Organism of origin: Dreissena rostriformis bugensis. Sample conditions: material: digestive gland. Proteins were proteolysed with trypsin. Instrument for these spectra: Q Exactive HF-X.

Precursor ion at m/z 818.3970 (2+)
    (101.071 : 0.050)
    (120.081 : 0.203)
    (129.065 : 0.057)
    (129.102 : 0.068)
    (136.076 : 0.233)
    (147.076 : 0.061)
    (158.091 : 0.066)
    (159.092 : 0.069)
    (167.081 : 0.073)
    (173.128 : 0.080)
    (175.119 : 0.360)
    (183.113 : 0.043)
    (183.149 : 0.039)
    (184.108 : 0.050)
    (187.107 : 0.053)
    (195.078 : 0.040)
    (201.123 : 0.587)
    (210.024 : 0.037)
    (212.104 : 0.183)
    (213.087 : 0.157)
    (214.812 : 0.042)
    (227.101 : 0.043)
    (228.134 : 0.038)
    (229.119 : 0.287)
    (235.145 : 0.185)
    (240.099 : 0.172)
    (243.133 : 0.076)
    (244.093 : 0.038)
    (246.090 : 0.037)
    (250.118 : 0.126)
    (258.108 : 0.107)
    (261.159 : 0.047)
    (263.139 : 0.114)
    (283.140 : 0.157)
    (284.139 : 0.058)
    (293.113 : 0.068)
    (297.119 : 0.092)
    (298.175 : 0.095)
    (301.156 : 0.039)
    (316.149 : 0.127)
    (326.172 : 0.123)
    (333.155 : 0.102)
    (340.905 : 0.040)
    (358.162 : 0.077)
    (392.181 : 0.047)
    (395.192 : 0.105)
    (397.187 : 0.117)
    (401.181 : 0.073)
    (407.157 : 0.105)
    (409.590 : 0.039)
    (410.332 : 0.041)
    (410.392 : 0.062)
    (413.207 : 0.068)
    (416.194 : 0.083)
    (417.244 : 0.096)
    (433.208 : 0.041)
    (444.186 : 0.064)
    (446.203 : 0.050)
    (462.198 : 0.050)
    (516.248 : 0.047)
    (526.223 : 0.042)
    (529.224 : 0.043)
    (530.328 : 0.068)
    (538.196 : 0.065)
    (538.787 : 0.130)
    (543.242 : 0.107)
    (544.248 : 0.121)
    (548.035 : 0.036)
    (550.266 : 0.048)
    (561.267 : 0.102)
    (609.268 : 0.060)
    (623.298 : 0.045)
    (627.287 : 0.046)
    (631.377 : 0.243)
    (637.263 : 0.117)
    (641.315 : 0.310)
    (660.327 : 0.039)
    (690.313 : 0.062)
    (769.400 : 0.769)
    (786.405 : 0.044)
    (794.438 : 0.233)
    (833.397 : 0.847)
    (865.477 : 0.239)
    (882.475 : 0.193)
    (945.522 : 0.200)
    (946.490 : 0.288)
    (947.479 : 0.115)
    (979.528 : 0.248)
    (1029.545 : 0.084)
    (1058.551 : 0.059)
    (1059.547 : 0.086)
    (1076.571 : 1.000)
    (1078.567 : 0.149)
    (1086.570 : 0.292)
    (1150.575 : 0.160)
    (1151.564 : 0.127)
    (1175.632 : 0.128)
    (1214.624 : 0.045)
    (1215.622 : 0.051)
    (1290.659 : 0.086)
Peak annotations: {"175.119": "y1", "550.266": "y4", "833.397": "y6", "946.490": "y7", "1150.575": "y9", "229.119": "b2", "358.162": "b3", "543.242": "b5", "690.313": "b6", "158.091": "y1-NH3", "769.400": "y6-CH4SO", "1086.570": "y9-CH4SO", "201.123": "a2", "333.155": "int(QGF)", "462.198": "int(EQGF)", "101.071": "Q immonium", "120.081": "F immonium", "159.092": "W immonium"}
Candidates, best first: {"DIEQGFLPWLM[Oxidation]DR": "99%"}
Modified residues: oxidation on M11; Mass error: +1.9 ppm; Explained intensity: 34%; Bonds covered: 8 of 12; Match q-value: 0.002; Order not shown by the fragments: D1-I2, P8-W9, L10-D12
Likely also present: VYENMPDISLDVPNAYTLLER (3+), giving b2 263.139, b3 392.181, y3 417.244, y4 530.328, y5 631.377, b5 637.263, y6 794.438, y7 865.477, y8 979.528, y9 1076.571